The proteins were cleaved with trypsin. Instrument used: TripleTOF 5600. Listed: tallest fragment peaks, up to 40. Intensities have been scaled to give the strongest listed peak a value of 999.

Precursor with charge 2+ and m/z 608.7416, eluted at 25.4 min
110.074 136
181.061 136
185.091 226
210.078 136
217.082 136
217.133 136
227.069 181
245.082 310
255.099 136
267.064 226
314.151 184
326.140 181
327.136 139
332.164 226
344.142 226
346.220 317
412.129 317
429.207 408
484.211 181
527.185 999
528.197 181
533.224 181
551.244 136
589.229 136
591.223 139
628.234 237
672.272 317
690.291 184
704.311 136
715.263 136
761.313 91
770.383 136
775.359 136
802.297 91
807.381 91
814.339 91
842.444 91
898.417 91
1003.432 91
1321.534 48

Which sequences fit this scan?
EDVASSTPFS[Phospho]P (secure)

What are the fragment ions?
m/z 185.091: y2-H3PO4
m/z 217.082: a2
m/z 344.142: b3
m/z 412.129: y3-H2O
m/z 429.207: y4-H3PO4
m/z 527.185: y4
m/z 628.234: y5
m/z 672.272: b7-H2O
m/z 690.291: b7
m/z 704.311: y7-H3PO4
m/z 715.263: y6
m/z 775.359: y8-H3PO4
m/z 802.297: y7
m/z 1003.432: b10-H3PO4

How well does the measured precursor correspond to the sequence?
Calculated m/z: 608.7421; error: -0.8 ppm.